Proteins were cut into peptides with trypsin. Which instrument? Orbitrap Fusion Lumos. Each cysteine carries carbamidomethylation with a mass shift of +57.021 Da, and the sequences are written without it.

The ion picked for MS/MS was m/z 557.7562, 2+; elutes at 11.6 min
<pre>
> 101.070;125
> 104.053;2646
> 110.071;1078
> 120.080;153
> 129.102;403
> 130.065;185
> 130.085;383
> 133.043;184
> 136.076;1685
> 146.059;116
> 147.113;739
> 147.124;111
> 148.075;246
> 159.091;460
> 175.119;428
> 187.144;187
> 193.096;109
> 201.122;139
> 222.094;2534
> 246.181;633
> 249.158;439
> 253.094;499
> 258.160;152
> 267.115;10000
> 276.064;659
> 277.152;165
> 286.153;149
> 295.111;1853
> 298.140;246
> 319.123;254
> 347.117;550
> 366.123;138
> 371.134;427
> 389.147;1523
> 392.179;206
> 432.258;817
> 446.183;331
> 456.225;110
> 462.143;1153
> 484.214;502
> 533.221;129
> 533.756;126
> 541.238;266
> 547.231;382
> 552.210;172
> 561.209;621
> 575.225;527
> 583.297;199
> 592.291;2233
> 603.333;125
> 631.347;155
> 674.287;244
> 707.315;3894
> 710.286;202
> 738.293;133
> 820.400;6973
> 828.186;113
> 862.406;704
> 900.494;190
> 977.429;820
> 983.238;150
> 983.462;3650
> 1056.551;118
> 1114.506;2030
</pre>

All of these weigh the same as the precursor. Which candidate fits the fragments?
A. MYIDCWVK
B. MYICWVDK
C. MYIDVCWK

(A)
Looking at matched b and y ions, we get 8 for A, 5 for B and 6 for C.

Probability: 99%
Matched peaks: a2 (267.115), y6 (820.400), y5 (707.315), y7 (983.462), imm. M (104.053), y4 (592.291), precursor (1114.506), b2 (295.111), imm. Y (136.076), int IDC (389.147), int DCW (462.143), y3 (432.258), y1 (147.113), int DC (276.064), y2 (246.181), int DCWV (561.209), int CW (347.117), int IDCW (575.225), imm. W (159.091), int YI-CO (249.158), y1-H2O (129.102), y1-NH3 (130.085), int CWV (446.183), int CW-CO (319.123), int YID (392.179), imm. C(cam) (133.043), int YIDC (552.210), int YI (277.152), int WV-CO (258.160), int WV (286.153)